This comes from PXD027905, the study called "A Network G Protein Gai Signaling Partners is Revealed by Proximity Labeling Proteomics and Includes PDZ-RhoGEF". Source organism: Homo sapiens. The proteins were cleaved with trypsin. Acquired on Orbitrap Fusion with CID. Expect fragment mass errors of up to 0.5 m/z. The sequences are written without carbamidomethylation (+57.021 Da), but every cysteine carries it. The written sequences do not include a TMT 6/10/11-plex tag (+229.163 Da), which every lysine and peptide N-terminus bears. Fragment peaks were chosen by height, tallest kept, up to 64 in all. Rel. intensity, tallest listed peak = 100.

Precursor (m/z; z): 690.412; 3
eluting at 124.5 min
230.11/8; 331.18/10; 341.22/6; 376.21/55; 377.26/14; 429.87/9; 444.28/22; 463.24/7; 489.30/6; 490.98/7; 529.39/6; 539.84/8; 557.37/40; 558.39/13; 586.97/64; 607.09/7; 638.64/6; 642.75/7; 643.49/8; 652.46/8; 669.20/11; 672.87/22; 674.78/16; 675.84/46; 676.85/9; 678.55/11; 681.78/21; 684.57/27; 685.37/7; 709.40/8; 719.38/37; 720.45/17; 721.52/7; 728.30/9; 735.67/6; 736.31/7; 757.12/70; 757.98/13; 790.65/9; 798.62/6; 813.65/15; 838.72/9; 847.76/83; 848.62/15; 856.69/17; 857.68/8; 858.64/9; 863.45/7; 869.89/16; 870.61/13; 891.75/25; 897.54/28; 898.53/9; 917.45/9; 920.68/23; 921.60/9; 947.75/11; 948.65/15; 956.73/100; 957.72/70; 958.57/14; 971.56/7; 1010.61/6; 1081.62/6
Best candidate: TLLPNEIAIRPMDK
Match confidence: secure, 99%
Other candidates: nothing close
Chemical formula: C87[13C]8H163N21[15N]2O25S
Theoretical neutral mass: 2068.2120 Da
Intensity explained: 50%
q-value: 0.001
Observed mass: 2068.214 Da
Peaks accounted for:
m/z 331.18: b1
m/z 376.21: y1
m/z 377.26: y1 isotope
m/z 444.28: b2
m/z 529.39: a3
m/z 557.37: b3
m/z 558.39: b3 isotope
m/z 586.97: y8 2+
m/z 675.84: b10 2+
m/z 684.57: prec-H2O 3+
m/z 719.38: y4
m/z 720.45: y4 isotope
m/z 757.12: y11 2+
m/z 813.65: y12 2+
m/z 847.76: b13 2+
m/z 869.89: y13 2+
m/z 897.54: b6
m/z 898.53: b6 isotope
m/z 971.56: y6-NH3
m/z 1010.61: b7
m/z 1081.62: b8